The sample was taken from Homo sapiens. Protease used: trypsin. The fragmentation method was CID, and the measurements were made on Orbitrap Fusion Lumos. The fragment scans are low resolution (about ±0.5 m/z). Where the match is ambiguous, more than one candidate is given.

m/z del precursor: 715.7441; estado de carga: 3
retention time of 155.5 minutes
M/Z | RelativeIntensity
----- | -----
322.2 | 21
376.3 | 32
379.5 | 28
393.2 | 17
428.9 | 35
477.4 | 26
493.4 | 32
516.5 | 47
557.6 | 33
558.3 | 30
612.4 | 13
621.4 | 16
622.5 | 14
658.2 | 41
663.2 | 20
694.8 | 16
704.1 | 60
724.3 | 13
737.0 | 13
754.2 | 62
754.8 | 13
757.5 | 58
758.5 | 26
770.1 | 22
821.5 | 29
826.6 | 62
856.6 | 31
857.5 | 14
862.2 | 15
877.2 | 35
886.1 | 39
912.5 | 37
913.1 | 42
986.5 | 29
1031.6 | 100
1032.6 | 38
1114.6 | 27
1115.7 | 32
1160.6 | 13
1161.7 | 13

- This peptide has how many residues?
  Residue count: 17.

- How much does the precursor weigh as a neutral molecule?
  Evaluating 3 × (m/z − 1.00728) gives 2144.210 Da.

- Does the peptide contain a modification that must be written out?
  Yes. Present: a TMT 6/10/11-plex tag on the N-terminus.

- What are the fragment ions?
  322.2 y2
393.2 y3
621.4 y5
821.5 y7
1031.6 y9
516.5 y9^2
1160.6 y10
694.8 y12^2
757.5 b5
379.5 b5^2
856.6 b6
1114.6 b8
557.6 b8^2
663.2 b10^2
877.2 b14^2
912.5 b15^2
986.5 b16^2
754.2 b12-18^2
758.5 b5 13C
857.5 b6 13C
1032.6 y9 13C

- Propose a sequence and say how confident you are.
  [+229.1629]-FPLAVVEEPITVEVAFR [confident]

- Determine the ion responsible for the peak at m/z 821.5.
  m/z 821.5 represents y7, namely the last 7 residues (TVEVAFR), charge 1+.